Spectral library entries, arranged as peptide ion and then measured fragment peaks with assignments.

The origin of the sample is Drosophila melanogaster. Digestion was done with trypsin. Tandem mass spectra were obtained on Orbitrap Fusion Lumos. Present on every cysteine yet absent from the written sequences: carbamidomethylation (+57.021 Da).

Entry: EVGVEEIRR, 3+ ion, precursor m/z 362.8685
112.086 = 1 immonium R-NH3; 120.080 = 5; 129.102 = 18 internal-VG-CO;
138.091 = 2; 147.112 = 3; 155.117 = 2;
157.096 = 4 internal-VG; 175.118 = 9 y1+; 183.112 = 29;
183.147 = 2; 201.123 = 14 a2+; 211.106 = 4 b2-H2O+;
222.655 = 7 y3++; 233.162 = 1; 251.047 = 4;
259.092 = 2 internal-EE; 278.171 = 2 y4-H2O++; 301.759 = 2;
314.194 = 3 y2-NH3+; 321.984 = 1; 350.217 = 1;
367.198 = 1 b4-H2O+; 383.276 = 2; 412.227 = 2;
427.276 = 3 y3-NH3+; 479.275 = 3 y8++; 496.234 = 3 b5-H2O+;
528.269 = 2; 556.322 = 5 y4-NH3+; 573.346 = 8 y4+;
642.350 = 2; 667.343 = 2; 684.367 = 9;
685.353 = 16 y5-NH3+; 702.378 = 41; 801.453 = 7 y6+;
813.296 = 2; 858.475 = 100 y7+; 1032.636 = 2
Match confidence: 0.99

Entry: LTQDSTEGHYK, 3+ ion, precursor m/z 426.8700
119.082 = 11; 125.108 = 5; 129.103 = 29 y1-H2O+;
130.086 = 10 y1-NH3+; 136.077 = 23 immonium Y; 142.124 = 16;
147.113 = 14 y1+; 175.119 = 17; 187.146 = 28 a2+;
195.081 = 9; 199.110 = 7; 209.092 = 9;
212.103 = 7 internal-TQ-H2O; 215.141 = 14 b2+; 226.123 = 12;
230.114 = 14 internal-TQ; 235.113 = 9; 246.160 = 7;
308.158 = 9; 310.179 = 23 y2+; 358.669 = 11 y6-H2O++;
369.175 = 12; 395.188 = 27; 417.724 = 13;
418.192 = 11; 447.236 = 14 y3+; 469.221 = 9;
488.221 = 11; 494.244 = 38; 495.231 = 9;
504.260 = 31 y4+; 506.244 = 25; 513.265 = 11;
523.740 = 27 y9-H2O++; 524.231 = 25 y9-NH3++; 577.258 = 10;
609.274 = 100; 633.307 = 27 y5+; 634.324 = 13;
635.285 = 28; 706.331 = 26; 716.316 = 42;
734.358 = 21 y6+; 821.392 = 39 y7+; 918.417 = 12 y8-H2O+;
936.415 = 63 y8+; 937.406 = 15; 1047.457 = 18 y9-NH3+
Match confidence: 0.99

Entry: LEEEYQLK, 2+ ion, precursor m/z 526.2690
108.735 = 3; 113.536 = 3; 120.080 = 5;
136.075 = 6 immonium Y; 141.064 = 5; 147.113 = 4 y1+;
159.076 = 4; 187.071 = 4; 187.108 = 4;
187.145 = 5; 197.127 = 7; 215.138 = 41 a2+;
243.133 = 33 b2+; 260.195 = 8 y2+; 372.173 = 7 b3+;
407.629 = 5; 421.172 = 7 internal-EYQ; 445.402 = 5;
517.269 = 7 precursor-H2O++; 551.310 = 15 y4+; 563.331 = 20;
621.299 = 9; 663.320 = 8; 680.355 = 20 y5+;
791.378 = 16 y6-H2O+; 809.402 = 100 y6+; 810.393 = 30;
920.423 = 19 y7-H2O+; 938.445 = 49 y7+; 939.465 = 14
Match confidence: 0.99